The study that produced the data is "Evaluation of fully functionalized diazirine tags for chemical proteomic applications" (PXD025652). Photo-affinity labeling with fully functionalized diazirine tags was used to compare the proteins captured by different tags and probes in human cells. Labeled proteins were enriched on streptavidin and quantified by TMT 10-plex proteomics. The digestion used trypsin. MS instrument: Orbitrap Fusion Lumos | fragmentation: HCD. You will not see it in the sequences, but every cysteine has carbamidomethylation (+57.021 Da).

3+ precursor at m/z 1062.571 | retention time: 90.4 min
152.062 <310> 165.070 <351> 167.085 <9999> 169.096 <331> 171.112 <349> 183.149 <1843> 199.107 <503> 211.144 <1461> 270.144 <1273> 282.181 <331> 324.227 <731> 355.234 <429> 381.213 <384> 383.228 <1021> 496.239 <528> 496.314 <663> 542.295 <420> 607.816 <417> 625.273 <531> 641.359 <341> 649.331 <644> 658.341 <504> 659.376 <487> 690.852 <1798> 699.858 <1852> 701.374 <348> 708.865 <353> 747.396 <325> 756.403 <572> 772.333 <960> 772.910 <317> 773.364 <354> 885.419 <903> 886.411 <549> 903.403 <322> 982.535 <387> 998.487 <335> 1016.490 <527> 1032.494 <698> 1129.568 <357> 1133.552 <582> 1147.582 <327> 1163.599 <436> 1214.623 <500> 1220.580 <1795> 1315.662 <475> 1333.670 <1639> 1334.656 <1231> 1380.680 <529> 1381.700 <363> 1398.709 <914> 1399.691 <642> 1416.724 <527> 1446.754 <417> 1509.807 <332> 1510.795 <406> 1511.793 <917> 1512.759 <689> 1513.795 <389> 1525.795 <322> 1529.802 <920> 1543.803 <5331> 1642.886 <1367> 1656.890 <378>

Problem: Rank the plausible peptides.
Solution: TPAIIYSVHTMTTLIPILSTFLFEDFSK
Estimated confidence: fairly confident, 90%

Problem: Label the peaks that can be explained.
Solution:
y13+ 1543.803
b13-H2O++ 699.858
int IP-CO 183.149
y10+ 1220.580
y11+ 1333.670
int IP 211.144
b15+ 1642.886
b3+ 270.144
b4+ 383.228
b14+ 1529.802
b14-H2O+ 1511.793
b13-H2O+ 1398.709
int LIP 324.227
y8+ 1032.494
b5+ 496.314
b12-H2O++ 649.331
y9+ 1133.552
b14-H2O++ 756.403
y4+ 496.239
b13+ 1416.724
b12++ 658.341
b2+ 199.107
b11+ 1214.623
b6+ 659.376
b12+ 1315.662
a4+ 355.234
b10++ 542.295
y12+ 1446.754
b11++ 607.816
b9+ 982.535
y3+ 381.213
y14+ 1656.890
b13++ 708.865
a2+ 171.112
b6-H2O+ 641.359
int PA 169.096
int PAI 282.181
y13-H2O+ 1525.795

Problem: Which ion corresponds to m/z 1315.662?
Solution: The ion observed at m/z 1315.662 is b12+. It represents the first 12 residues (TPAIIYSVHTMT), charge 1+.